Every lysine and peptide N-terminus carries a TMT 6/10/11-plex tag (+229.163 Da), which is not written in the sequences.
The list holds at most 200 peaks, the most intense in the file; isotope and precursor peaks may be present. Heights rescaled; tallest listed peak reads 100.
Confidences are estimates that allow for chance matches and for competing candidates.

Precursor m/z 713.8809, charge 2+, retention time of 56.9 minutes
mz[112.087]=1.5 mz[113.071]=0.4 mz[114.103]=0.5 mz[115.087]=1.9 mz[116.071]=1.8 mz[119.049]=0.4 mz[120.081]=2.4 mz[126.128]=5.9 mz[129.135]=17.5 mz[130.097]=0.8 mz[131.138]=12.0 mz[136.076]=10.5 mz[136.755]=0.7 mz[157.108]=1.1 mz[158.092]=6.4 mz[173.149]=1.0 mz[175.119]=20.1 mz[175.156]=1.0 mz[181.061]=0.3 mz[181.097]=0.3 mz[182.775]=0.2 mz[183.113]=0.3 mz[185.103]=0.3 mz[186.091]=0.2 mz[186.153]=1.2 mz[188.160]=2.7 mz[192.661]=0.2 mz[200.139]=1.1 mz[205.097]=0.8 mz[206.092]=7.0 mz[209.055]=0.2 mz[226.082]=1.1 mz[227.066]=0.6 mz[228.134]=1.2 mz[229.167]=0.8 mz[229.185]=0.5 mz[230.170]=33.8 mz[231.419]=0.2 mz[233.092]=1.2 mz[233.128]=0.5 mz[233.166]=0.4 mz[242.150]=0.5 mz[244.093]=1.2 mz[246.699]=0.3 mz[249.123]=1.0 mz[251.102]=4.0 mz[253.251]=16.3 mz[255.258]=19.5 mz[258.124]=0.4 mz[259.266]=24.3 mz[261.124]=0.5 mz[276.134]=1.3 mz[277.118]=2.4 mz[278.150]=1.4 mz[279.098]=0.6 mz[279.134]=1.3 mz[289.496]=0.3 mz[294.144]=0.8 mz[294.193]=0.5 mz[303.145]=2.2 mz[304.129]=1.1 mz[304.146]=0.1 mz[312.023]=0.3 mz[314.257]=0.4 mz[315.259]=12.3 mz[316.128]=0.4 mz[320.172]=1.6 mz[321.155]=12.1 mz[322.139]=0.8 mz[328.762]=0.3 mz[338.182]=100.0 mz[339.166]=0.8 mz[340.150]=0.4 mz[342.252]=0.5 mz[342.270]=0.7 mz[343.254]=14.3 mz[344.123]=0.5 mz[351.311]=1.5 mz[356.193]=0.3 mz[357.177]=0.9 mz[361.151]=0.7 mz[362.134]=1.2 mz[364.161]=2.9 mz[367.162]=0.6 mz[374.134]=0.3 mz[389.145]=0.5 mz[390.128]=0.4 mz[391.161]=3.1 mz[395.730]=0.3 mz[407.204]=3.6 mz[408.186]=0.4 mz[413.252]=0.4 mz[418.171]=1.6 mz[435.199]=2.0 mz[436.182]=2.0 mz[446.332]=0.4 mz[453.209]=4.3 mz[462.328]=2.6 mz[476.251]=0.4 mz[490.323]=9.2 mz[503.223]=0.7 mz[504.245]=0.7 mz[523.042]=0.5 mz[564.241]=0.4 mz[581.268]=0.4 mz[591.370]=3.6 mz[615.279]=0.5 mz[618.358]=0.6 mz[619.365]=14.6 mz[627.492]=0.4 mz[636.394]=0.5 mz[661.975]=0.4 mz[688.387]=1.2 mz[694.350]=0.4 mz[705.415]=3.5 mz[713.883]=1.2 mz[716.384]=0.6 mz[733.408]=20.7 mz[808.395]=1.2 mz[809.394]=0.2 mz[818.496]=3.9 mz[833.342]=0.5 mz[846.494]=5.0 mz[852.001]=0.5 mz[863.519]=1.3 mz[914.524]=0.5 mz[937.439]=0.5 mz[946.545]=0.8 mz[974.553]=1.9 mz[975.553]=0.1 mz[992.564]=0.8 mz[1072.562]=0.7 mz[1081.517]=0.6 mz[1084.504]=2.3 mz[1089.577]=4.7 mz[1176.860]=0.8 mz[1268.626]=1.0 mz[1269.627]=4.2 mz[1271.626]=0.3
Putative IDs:
1. IFENLQN(deam)YR	possible
2. LFENLQN(deam)YR	possible
Leucine and isoleucine cannot be told apart here.
Neutral mass: 1425.747 Da
Interpreted peaks under the best match: {"112.087": "imm(R-NH3)", "120.081": "imm(F)", "126.128": "reporter ion", "129.135": "reporter ion", "131.138": "reporter ion", "136.076": "imm(Y)", "157.108": "y1-H2O", "158.092": "y1-NH3", "175.119": "y1", "200.139": "int NL-CO", "226.082": "int EN-H2O", "228.134": "int NL", "230.170": "intact tag", "242.150": "int LQ", "244.093": "int EN", "249.123": "int FE-CO", "251.102": "int N(deam)Y-CO", "277.118": "int FE", "279.098": "int N(deam)Y", "315.259": "a1", "320.172": "y2-H2O", "321.155": "y2-NH3", "338.182": "y2", "339.166": "y5-NH3^2+", "343.254": "b1", "356.193": "int NLQ", "357.177": "int ENL", "391.161": "int FEN", "435.199": "y3-H2O", "436.182": "y3-NH3", "453.209": "y3", "462.328": "a2", "490.323": "b2", "504.245": "int FENL", "564.241": "y4-NH3", "581.268": "y4", "591.370": "a3", "619.365": "b3", "694.350": "y5", "705.415": "a4", "713.883": "parent^2+", "716.384": "b4-NH3", "733.408": "b4", "808.395": "y6", "809.394": "y6 isotope", "818.496": "a5", "846.494": "b5", "937.439": "y7", "974.553": "b6", "975.553": "b6 isotope", "1084.504": "y8", "1089.577": "b7"}

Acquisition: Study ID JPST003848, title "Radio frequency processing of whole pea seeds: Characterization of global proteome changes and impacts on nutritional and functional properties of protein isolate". Origin (species): Lathyrus oleraceus subsp. oleraceus. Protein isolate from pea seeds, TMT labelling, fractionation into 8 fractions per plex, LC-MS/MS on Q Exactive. Sample conditions: material: seed protein isolate. Protein cleavage by trypsin. Data acquired on Q Exactive.